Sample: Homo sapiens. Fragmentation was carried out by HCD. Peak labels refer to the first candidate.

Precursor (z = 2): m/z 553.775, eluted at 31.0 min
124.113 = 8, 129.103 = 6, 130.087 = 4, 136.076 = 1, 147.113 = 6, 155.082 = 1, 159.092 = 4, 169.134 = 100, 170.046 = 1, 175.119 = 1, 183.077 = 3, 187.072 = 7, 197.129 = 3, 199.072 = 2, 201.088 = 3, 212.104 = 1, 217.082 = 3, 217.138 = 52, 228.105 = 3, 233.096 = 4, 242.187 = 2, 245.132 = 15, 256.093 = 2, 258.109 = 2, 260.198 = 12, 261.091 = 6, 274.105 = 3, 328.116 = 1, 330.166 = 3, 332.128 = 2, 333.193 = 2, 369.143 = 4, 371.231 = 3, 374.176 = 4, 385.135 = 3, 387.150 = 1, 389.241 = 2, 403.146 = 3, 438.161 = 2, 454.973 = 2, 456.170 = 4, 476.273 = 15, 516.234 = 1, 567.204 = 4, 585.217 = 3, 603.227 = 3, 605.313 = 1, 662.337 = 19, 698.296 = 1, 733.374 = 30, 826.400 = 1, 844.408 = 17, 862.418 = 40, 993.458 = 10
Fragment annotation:
m/z 147.113: y(1)+
m/z 260.198: y(2)+
m/z 389.241: y(3)+
m/z 476.273: y(4)+
m/z 605.313: y(5)+
m/z 662.337: y(6)+
m/z 733.374: y(7)+
m/z 862.418: y(8)+
m/z 993.458: y(9)+
m/z 245.132: b(2)+
m/z 374.176: b(3)+
m/z 129.103: y(1)-H2O+
m/z 130.087: y(1)-NH3+
m/z 242.187: y(2)-H2O+
m/z 371.231: y(3)-H2O+
m/z 844.408: y(8)-H2O+
m/z 217.138: a(2)+
m/z 183.077: EA-H2O internal
m/z 187.072: GE internal
m/z 199.072: ES-H2O internal
m/z 201.088: EA internal
m/z 217.082: ES internal
m/z 233.096: ME-CO internal
m/z 256.093: GES-H2O internal
m/z 258.109: EAG internal
m/z 261.091: ME internal
m/z 274.105: GES internal
m/z 330.166: SEL internal
m/z 332.128: MEA internal
m/z 387.150: EAGE internal
m/z 403.146: GESE internal
Shortlist:
1. LMEAGESELK (confident, 99%)
Mods: none
Elemental formula: C46H79N11O18S
Monoisotopic mass: 1105.5325 Da
Explained intensity: 65%
Source protein: T-cell surface glycoprotein CD1e, membrane-associated (CD1E, P15812)
Position in protein: 197-206
Stretches of unproven order: none